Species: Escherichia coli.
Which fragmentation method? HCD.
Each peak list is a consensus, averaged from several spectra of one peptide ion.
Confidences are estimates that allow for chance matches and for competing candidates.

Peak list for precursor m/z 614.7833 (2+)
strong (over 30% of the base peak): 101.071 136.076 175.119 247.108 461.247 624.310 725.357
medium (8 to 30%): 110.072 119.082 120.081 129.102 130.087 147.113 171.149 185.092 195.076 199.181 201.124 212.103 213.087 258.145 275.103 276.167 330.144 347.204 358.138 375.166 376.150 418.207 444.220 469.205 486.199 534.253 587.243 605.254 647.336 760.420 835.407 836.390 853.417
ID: Q[Gln->pyro-Glu]YTQTYNATR
Reliability: very high, 99%
Chemical formula: C53H77N15O19
Calculated monoisotopic mass: 1227.5520 Da
Matched intensity: 64%
From protein: Outer membrane porin C (ompC, P06996)
Position in protein: 258-267
Order taken from the database: Q1-Y2
Marked peaks:
Q immonium	101.071
Y immonium	136.076
y1	175.119
a2	247.108
b2	275.103
y2	276.167
y3	347.204
b3-18	358.138
b3	376.150
y7-18^2	418.207
y4-17	444.220
y4	461.247
b4-18	486.199
b5-18	587.243
b5	605.254
y5	624.310
y6	725.357
y7-18	835.407
y7-17	836.390
y7	853.417